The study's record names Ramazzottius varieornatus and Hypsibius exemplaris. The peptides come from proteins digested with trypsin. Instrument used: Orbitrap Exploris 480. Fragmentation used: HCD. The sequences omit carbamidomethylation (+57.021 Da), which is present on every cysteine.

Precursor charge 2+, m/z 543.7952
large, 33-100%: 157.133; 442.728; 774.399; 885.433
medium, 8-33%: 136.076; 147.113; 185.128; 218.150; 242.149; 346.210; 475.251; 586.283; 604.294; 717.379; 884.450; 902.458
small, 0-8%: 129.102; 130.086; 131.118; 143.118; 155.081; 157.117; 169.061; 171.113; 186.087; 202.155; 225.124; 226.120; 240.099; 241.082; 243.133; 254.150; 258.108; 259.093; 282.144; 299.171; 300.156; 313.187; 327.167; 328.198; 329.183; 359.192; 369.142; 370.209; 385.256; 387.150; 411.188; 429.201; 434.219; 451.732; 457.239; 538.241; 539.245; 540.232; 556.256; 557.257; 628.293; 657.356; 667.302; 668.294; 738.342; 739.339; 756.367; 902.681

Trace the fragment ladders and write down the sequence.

The precursor at m/z 543.7952 with charge 2+ has a neutral mass of 1085.576 Da.

y ions in order from the C-terminus, measured from water plus a proton (19.018):
y1 147.113: +128.095 = K
y2 218.150: +71.037 = A
y3 346.210: +128.060 = Q
y4 475.251: +129.041 = E
y5 604.294: +129.043 = E
y6 717.379: +113.085 = L/I
y7 774.399: +57.020 = G
y8 902.458: +128.059 = Q
From the last y ion up to MH+: 184.13 = a mass that would fit A + L/I

b ladder (N-terminus first), start = proton (1.007):
b2 185.128: +184.121 = a mass that would fit A + L/I
b3 313.187: +128.059 = Q
b4 370.209: +57.022 = G

Putting the steps together: [gap 184.121]QGLEEQAK. This is not a full sequence. Mass does not tell L from I, so L stands for either.

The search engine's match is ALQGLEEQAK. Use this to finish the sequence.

Gap 184.121 -> AL (184.121)
Peptide mass: 1085.572 Da (calculated).

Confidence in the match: confident, 99%
Fragment assignments: 147.11 = y1, 218.15 = y2, 346.21 = y3, 475.25 = y4, 604.29 = y5, 717.38 = y6, 359.19 = y6^2+, 774.40 = y7, 902.46 = y8, 451.73 = y8^2+, 185.13 = b2, 313.19 = b3, 370.21 = b4, 129.10 = y1-H2O, 130.09 = y1-NH3, 328.20 = y3-H2O, 329.18 = y3-NH3, 457.24 = y4-H2O, 586.28 = y5-H2O, 884.45 = y8-H2O, 885.43 = y8-NH3, 442.73 = y8-H2O^2+, 157.13 = a2, 143.12 = GL-CO internal, 171.11 = GL internal, 186.09 = QG internal, 225.12 = LE-H2O internal, 240.10 = EQ-H2O internal, 241.08 = EE-H2O internal, 242.15 = LQ internal, 243.13 = LE internal, 258.11 = EQ internal, 259.09 = EE internal, 282.14 = GLE-H2O internal, 299.17 = LQG internal, 300.16 = GLE internal, 369.14 = EEQ-H2O internal, 387.15 = EEQ internal, 429.20 = GLEE internal